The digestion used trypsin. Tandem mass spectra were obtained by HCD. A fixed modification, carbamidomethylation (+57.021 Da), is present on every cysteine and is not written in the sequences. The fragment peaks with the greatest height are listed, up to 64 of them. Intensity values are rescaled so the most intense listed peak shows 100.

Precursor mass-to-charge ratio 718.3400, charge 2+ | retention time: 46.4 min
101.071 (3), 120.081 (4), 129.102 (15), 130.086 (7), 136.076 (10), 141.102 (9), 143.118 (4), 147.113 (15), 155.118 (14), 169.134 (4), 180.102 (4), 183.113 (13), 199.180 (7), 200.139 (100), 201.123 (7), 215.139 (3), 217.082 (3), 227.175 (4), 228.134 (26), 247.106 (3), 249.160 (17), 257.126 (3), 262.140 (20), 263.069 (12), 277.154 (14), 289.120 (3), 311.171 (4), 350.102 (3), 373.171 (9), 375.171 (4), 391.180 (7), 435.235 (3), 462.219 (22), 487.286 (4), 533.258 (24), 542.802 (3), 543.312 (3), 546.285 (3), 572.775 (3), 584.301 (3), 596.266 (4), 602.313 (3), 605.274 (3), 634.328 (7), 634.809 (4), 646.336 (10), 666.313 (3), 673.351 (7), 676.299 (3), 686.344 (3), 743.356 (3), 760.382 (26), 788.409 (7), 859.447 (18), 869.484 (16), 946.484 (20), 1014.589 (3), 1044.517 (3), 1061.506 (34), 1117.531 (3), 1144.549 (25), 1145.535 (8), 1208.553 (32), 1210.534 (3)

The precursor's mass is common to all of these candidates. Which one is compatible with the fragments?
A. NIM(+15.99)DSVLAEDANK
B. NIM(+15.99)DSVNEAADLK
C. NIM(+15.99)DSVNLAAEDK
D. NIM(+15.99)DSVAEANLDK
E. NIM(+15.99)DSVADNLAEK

Answer: C
The counts of b and y ions that match are 9 for A, 10 for B, 14 for C, 10 for D and 9 for E.

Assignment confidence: confident
Identified fragments:
ion	m/z
y1-H2O	129.102
y1-NH3	130.086
y1	147.113
a2	200.139
b2	228.134
y2	262.140
int M(+15.99)D	263.069
b3-CH4SO	311.171
int M(+15.99)DS	350.102
y3-H2O	373.171
b3	375.171
y3	391.180
y4	462.219
y5	533.258
y11-NH3 2+	596.266
y6	646.336
b6	676.299
parent-CH4SO 2+	686.344
y7-NH3	743.356
y7	760.382
y8	859.447
y9	946.484
y10	1061.506
y11-CH4SO	1144.549
y11	1208.553